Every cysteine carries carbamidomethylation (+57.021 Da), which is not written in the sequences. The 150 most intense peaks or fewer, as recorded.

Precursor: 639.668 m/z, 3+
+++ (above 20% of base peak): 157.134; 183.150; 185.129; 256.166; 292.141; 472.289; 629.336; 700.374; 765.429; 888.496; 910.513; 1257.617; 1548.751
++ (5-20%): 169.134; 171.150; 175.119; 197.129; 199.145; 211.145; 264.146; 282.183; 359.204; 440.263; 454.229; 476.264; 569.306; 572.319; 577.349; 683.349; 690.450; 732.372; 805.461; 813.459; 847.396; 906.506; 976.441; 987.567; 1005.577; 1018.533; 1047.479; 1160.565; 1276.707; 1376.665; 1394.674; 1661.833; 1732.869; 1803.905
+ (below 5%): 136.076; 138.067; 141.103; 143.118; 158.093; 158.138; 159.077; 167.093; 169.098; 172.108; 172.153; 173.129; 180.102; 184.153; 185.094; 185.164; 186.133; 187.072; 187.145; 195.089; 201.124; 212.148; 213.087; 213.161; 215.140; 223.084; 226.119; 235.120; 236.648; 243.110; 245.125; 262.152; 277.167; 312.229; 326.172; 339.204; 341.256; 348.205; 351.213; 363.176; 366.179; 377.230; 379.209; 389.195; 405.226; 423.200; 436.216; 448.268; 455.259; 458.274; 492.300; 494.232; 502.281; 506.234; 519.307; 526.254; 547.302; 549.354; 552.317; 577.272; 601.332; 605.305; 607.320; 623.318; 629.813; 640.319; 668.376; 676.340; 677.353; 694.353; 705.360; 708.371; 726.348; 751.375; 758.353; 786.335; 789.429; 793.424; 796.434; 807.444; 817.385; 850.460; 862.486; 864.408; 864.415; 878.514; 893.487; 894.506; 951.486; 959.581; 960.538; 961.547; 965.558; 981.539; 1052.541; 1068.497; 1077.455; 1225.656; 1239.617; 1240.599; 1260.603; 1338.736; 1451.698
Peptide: LAALPGHPLAEDMEPISR - high
Modified residues: none
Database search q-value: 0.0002
Order taken from the database: P15-I16
Fragment ions: y11 at 1257.617; y14 at 1548.751; b2 at 185.129; b3 at 256.166; a2 at 157.134; internal PGH at 292.141; y4 at 472.289; y9 at 1047.479; y6 at 732.372; y12-H2O at 1376.665; y12 at 1394.674; y1 at 175.119; y10 at 1160.565; y7 at 847.396; internal ALP at 282.183; y8 at 976.441; y15 at 1661.833; y16 at 1732.869; y17 at 1803.905; internal PGHPL at 502.281; y5 at 601.332; y13 at 1451.698; b2 iso1 at 186.133; internal LPGH at 405.226; y2 at 262.152; y4-NH3 at 455.259; internal ALPG at 339.204; y11-NH3 at 1240.599; internal PLAED at 526.254; a2 iso1 at 158.138; y13^2 at 726.348; y11-H2O at 1239.617; internal HPL at 348.205; internal PGHP at 389.195; y4^2 at 236.648; y1-NH3 at 158.093; y2-NH3 at 245.125

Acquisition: The sample was taken from Streptomyces rimosus subsp. rimosus. Conditions of this sample: material: cells. Peptides were produced with trypsin as the protease. The mass spectrometer used for acquisition was Q Exactive HF. The software merged each recognised isotope cluster into one peak at charge 1.